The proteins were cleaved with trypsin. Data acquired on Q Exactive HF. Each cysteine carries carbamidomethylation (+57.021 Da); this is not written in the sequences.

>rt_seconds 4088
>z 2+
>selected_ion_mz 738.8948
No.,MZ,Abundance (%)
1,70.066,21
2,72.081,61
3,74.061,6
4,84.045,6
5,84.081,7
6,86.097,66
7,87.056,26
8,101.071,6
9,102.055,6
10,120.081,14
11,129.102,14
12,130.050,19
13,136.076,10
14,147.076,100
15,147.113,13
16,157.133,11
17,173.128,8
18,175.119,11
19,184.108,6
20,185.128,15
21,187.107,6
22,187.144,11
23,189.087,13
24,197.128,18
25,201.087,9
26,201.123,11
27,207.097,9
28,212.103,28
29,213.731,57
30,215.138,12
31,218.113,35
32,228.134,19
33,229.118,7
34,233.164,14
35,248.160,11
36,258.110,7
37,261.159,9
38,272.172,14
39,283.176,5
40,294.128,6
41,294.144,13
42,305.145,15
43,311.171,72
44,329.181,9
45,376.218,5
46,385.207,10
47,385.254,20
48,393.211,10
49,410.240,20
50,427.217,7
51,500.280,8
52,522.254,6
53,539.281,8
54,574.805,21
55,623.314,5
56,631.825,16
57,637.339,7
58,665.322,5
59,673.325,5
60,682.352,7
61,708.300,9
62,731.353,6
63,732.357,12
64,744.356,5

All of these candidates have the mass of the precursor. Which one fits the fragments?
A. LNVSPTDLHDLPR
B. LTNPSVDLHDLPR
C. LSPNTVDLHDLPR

Best fit: B

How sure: 0.99
Identified fragments: b3-H2O at 311.171, Imm-L/I at 86.097, Imm-V at 72.081, Imm-N at 87.056, Imm-P at 70.066, y10^2+ at 574.805, y3 at 385.254, b2-H2O at 197.128, y11^2+ at 631.825, y2 at 272.172, b2 at 215.138, a2 at 187.144, y1 at 175.119, b3 at 329.181, y4 at 500.280, y12^2+ at 682.352, y5 at 637.339, Imm-T at 74.061, y11-NH3^2+ at 623.314